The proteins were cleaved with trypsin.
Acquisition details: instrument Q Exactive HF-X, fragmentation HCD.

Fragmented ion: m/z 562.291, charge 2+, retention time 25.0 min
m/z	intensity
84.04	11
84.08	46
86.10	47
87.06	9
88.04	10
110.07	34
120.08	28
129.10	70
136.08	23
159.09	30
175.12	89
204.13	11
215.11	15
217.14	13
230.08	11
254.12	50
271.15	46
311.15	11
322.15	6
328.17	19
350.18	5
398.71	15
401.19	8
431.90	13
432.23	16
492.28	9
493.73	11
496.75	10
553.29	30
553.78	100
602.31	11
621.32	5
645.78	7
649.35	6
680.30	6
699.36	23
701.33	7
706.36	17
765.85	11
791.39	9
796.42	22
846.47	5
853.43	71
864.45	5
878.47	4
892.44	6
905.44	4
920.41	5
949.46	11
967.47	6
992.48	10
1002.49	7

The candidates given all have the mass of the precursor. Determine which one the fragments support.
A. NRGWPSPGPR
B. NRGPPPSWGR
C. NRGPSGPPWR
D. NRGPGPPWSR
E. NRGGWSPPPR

B.

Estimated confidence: 0.99
Ions assigned:
a1	87.06
imm. W	159.09
y1	175.12
y2-NH3	215.11
b2-NH3	254.12
b2	271.15
b3-NH3	311.15
b3	328.17
y6 2+	350.18
y7 2+	398.71
y3-NH3	401.19
y9-NH3 2+	496.75
precursor-H2O 2+	553.29
precursor-NH3 2+	553.78
y5	602.31
y6	699.36
b7	706.36
y7	796.42
y8	853.43
b8	892.44
b9	949.46